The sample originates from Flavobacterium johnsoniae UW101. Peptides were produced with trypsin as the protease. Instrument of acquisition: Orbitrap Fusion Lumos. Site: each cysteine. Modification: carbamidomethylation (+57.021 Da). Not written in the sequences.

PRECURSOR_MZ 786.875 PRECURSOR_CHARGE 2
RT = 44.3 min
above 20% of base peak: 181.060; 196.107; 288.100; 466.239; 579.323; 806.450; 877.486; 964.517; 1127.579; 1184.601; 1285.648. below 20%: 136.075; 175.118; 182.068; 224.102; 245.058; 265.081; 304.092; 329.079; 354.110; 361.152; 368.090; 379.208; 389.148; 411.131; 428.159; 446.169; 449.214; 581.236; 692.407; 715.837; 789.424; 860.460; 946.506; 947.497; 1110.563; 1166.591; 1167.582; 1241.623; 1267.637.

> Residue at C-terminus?
R, arginine.

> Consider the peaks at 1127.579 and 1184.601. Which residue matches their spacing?
The observed gap, 57.022, agrees with the residue mass of glycine (G), 57.021.

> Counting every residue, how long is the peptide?
It contains 14 residues.

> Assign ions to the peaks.
y1 175.118; y3 379.208; y4 466.239; y5 579.323; y6 692.407; y7 806.450; y8 877.486; y9 964.517; y10 1127.579; y11 1184.601; y12 1285.648; b2 288.100; b3 389.148; b4 446.169; y4-NH3 449.214; y7-NH3 789.424; y8-NH3 860.460; y9-H2O 946.506; y9-NH3 947.497; y10-NH3 1110.563; y11-H2O 1166.591; y11-NH3 1167.582; y12-H2O 1267.637; b2-CH4SO 224.102; b4-H2O 428.159; a3 361.152; immonium Y 136.075

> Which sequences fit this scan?
[+26.0157]-NM[+15.9949]TGYSANLISGFR
Conf.: 90%
Other contenders: none in contention